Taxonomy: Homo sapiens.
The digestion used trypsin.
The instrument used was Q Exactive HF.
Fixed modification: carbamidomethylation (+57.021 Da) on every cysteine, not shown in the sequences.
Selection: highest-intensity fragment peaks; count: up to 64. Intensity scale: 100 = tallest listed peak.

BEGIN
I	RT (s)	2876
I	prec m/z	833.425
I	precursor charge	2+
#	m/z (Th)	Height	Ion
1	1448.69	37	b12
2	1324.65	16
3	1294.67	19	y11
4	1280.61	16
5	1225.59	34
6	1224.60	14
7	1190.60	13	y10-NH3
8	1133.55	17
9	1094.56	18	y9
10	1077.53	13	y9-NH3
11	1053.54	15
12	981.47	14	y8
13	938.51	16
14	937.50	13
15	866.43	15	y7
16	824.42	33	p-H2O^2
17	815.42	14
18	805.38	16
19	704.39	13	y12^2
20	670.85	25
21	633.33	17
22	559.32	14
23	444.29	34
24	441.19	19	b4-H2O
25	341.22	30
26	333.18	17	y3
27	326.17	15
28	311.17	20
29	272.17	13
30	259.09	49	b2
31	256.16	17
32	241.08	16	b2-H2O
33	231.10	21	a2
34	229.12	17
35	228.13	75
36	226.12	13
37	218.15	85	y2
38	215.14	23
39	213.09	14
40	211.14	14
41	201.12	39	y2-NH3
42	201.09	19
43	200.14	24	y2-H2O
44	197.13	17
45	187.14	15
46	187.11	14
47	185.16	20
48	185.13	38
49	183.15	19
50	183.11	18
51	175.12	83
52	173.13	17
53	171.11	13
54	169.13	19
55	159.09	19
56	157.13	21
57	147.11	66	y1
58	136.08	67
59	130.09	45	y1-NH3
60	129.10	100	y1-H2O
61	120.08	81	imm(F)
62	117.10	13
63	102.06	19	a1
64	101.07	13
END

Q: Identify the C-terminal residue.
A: Lysine [K].

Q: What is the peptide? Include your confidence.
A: EQ[Deamidated]LSLLDRFTEDAK (confidence 98%)

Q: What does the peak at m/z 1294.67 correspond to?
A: The ion y11 accounts for m/z 1294.67: the last 11 residues (SLLDRFTEDAK), charge 1+.

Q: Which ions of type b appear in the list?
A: b2 and b12.